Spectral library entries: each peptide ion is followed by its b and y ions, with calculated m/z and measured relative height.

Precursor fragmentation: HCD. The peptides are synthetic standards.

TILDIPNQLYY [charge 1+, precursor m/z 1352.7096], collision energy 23
215.139 1 b2
328.223 1 b3
443.250 3 b4
556.334 4 b5
586.287 1 y4
653.387 1 b6
700.330 1 y5
767.430 1 b7
797.383 100 y6
895.488 12 b8
910.467 5 y7
1008.572 24 b9
1025.494 2 y8
1138.578 5 y9
1171.636 15 b10

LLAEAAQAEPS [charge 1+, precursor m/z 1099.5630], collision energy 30
106.050 6 y1
203.103 62 y2
227.175 38 b2
298.213 55 b3
332.145 8 y3
403.182 3 y4
427.255 73 b4
498.292 100 b5
531.241 12 y5
569.329 99 b6
602.278 4 y6
697.388 82 b7
768.425 81 b8
897.468 22 b9

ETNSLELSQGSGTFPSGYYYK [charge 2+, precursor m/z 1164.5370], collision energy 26
147.113 3 y1
310.176 13 y2
432.173 12 b4
473.239 21 y3
545.257 6 b5
674.299 17 b6
693.324 11 y5
787.383 7 b7
874.415 5 b8
877.409 100 y7
1024.477 25 y8
1146.527 6 b11
1182.547 25 y10
1269.579 16 y11
1326.600 42 y12
1454.659 19 y13
1541.691 44 y14
1654.775 26 y15
1783.817 13 y16

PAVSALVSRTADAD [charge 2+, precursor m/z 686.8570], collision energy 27
134.045 2 y1
169.097 100 b2
205.082 8 y2
268.166 70 b3
320.109 8 y3
355.198 24 b4
391.146 3 y4
426.235 35 b5
441.264 4 b9(2+)
491.788 8 b10(2+)
492.194 5 y5
527.306 7 b11(2+)
539.319 40 b6
553.278 1 y11(2+)
584.820 62 b12(2+)
602.812 2 y12(2+)
620.338 31 b13(2+)
638.387 18 b7
648.295 14 y6
725.419 5 b8
735.327 60 y7
834.395 67 y8
881.520 9 b9
947.479 58 y9
982.568 4 b10
1018.516 33 y10
1053.605 10 b11
1105.548 82 y11
1168.632 5 b12
1204.617 42 y12
1239.669 1 b13
1275.654 15 y13

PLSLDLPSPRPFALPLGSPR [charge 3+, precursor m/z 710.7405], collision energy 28
175.119 2 y1
211.144 34 b2
298.176 16 b3
313.685 3 y6(2+)
411.260 5 b4
526.287 16 b5
538.809 2 b10(2+)
626.362 6 y6
639.371 11 b6
654.383 4 y12(2+)
697.899 3 y13(2+)
746.425 80 y14(2+)
752.930 3 b14(2+)
802.967 38 y15(2+)
860.481 34 y16(2+)
917.023 20 y17(2+)
960.539 100 y18(2+)
1017.081 24 y19(2+)
1054.604 2 y10

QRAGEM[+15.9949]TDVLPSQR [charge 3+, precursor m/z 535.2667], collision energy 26
175.119 1 y1
244.135 18 y4(2+)
271.638 1 b5(2+)
285.167 2 b2
300.677 6 y5(2+)
303.178 1 y2
345.155 4 b6(2+)
350.211 1 y6(2+)
356.204 1 b3
390.210 3 y3
395.679 2 b7(2+)
413.226 1 b4
453.193 31 b8(2+)
458.248 1 y8(2+)
487.262 100 y4
502.727 17 b9(2+)
531.766 1 y9(2+)
542.268 4 b5
559.269 4 b10(2+)
600.346 28 y5
607.795 1 b11(2+)
651.311 1 b12(2+)
689.304 4 b6
699.415 14 y6
738.367 1 y13(2+)
790.351 2 b7
814.442 6 y7
905.378 13 b8
915.489 3 y8
1004.447 15 b9
1117.531 4 b10